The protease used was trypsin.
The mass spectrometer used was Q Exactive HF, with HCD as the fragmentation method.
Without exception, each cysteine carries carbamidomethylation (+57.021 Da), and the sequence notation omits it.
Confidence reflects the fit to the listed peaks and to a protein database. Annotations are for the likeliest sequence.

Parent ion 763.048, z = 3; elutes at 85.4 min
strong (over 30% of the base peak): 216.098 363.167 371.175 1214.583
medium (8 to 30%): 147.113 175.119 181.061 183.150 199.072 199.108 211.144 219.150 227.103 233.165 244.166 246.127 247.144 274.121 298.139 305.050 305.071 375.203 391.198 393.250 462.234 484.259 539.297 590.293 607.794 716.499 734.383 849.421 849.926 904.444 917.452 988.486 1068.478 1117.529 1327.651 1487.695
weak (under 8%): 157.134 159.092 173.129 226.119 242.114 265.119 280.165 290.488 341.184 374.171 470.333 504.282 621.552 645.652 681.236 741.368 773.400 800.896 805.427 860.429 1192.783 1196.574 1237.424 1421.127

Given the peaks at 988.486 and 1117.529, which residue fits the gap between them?
The two peaks differ by 129.043; this matches glutamate (E), residue mass 129.043.

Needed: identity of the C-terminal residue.
K, lysine.

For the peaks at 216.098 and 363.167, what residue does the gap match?
The match is phenylalanine (F): gap 147.069, residue mass 147.068.

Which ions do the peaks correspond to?
y1 +K	147.11
y5	539.30
y7 +SF	773.40
y8 +S	860.43
y9 +G	917.45
y10 +A	988.49
y11 +E	1117.53
y12 +P	1214.58
y12^2	607.79
y14 +CL	1487.70
y15^2 +I	800.90
y16^2 +P	849.42
b2 +SQ	216.10
b3 +F	363.17
b4 +V	462.23
b5 +Q	590.29
y12-H2O	1196.57
y17-H2O^2	904.44
b2-NH3	199.07
PI-CO internal	183.15
PT internal	199.11
PI internal	211.14
FV-CO internal	219.15
QP internal	226.12
PE internal	227.10
IC-CO internal	246.13
FV internal	247.14
IC internal	274.12
PEA internal	298.14
PIC internal	371.18
QFV internal	375.20
PICL internal	484.26
y16^2 M+1	849.93

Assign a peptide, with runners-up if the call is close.
SQFVQPICLPEAGSSFPTGHK - 99%